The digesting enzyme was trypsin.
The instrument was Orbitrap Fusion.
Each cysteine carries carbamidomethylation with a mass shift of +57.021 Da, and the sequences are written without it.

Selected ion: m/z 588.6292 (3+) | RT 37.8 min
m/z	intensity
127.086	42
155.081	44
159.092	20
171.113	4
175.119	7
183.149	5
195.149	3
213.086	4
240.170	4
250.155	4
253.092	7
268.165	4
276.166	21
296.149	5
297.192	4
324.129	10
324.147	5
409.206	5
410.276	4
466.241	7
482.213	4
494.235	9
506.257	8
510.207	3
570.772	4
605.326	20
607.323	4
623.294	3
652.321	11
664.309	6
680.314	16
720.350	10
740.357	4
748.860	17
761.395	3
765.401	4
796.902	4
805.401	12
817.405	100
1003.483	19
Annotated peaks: 175.119 = y1 +R, 276.166 = y2 +T, 506.257 = y4 +TE, 605.326 = y5 +V, 720.350 = y6 +D, 817.405 = y7 +P, 409.206 = y7 2+, 1003.483 = y8 +W, 570.772 = y9 2+ +H, 748.860 = y13 2+, 805.401 = y14 2+ +L, 155.081 = b2 +GP, 268.165 = b3 +L, 761.395 = b8, 250.155 = b3-H2O, 127.086 = a2, 240.170 = a3, 171.113 = LG internal, 213.086 = PD internal, 253.092 = DH internal, 296.149 = HW-CO internal, 324.129 = ADH internal, 324.147 = HW internal, 510.207 = ADHW internal, 159.092 = imm. W
Candidate: GPLGLADHWPDVTETR
Match confidence: 99%
Calculated monoisotopic mass: 1762.8638 Da
Mass error: +1.1 ppm
Share of listed intensity explained: 82%
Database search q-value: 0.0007
Order taken from the database: G1-P2, G4-D7, T13-E14